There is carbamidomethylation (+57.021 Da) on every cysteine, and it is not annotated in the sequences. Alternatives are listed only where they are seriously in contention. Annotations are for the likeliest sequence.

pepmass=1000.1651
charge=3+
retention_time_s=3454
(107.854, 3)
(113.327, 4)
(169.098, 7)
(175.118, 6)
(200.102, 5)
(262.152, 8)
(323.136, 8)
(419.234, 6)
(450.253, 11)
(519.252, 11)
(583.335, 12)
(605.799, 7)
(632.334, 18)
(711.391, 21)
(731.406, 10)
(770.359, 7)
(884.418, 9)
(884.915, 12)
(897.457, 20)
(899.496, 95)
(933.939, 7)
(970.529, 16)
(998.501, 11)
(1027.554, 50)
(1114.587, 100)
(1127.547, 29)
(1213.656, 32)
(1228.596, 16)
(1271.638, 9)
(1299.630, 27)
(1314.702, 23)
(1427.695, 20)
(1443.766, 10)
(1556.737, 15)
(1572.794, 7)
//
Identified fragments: 175.118 (y1), 262.152 (y2), 519.252 (y4), 632.334 (y5), 731.406 (y6), 899.496 (y8), 450.253 (y8^2+), 970.529 (y9), 1027.554 (y10), 1114.587 (y11), 1213.656 (y12), 1314.702 (y13), 583.335 (b5), 711.391 (b6), 897.457 (b8), 998.501 (b9), 1127.547 (b10), 1228.596 (b11), 1299.630 (b12), 1427.695 (b13), 1556.737 (b14), 605.799 (b11-H2O^2+), 770.359 (b14-NH3^2+), 884.418 (b16-H2O^2+), 884.915 (b16-NH3^2+), 1271.638 (a12), 169.098 (internal AP), 200.102 (internal AQ)
What it could be:
1) RQQGLQGETETAQEQTVSGAPAVLQESR - confident
Mods: none; Molecular formula: C122H204N40O48; Error: -0.6 ppm; Matched intensity: 93%; Cleavages seen: 20 of 27; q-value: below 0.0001; Source protein: Uncharacterized protein (TGME49_280518, A0A125YWM3); Position in protein: 135-162; Measured neutral mass: 2997.473 Da; Order not fixed by the main ion series: R1-L5, G7-E8, P21-A22, Q25-E26

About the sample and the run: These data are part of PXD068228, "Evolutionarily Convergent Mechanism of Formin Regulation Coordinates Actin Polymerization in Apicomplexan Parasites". The biological source of the sample is Toxoplasma gondii ME49. Recorded for this sample: strain: ME49; extract: in-gel tryptic digest. The digest was prepared with trypsin. The measurements were made on Orbitrap Eclipse.